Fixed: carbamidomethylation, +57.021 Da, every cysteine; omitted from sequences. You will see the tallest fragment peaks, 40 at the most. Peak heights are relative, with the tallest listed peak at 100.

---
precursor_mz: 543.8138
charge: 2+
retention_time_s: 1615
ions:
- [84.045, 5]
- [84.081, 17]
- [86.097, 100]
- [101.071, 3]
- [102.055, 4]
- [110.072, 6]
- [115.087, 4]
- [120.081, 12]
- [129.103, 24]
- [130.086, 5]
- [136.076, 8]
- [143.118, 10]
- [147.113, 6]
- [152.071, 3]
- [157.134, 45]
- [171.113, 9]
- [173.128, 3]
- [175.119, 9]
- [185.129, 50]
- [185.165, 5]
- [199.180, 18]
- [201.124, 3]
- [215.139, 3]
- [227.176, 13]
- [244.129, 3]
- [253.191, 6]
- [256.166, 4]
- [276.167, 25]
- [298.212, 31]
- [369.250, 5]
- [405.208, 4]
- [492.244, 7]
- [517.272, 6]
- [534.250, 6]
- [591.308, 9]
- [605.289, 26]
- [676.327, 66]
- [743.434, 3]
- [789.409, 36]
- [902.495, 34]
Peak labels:
175.12 y1 +R
276.17 y2 +T
405.21 y3 +E
534.25 y4 +E
605.29 y5 +A
676.33 y6 +A
789.41 y7 +L
902.50 y8 +L
185.13 b2 +AI
298.21 b3 +L
157.13 a2
199.18 internal IL-CO
227.18 internal IL
256.17 internal LAA
369.25 internal LLAA
84.05 imm(E-H2O)
86.10 imm(L/I)
102.06 imm(E)
Peptide matches:
* AILLAAEETR (confident, 99%)
Modified residues: none; Cleavages seen: 8 of 9; Source protein: Fructose-1,6-bisphosphate aldolase, class II (fba, B0MEJ1); Protein positions: 32-41

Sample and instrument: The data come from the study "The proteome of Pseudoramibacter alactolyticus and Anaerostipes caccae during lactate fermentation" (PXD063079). Organisms in this study: Anaerostipes caccae and Pseudoramibacter alactolyticus. The sample: material: cells; time: mid-exponential phase. The digest was prepared with trypsin. Spectra were recorded on Q Exactive using HCD fragmentation.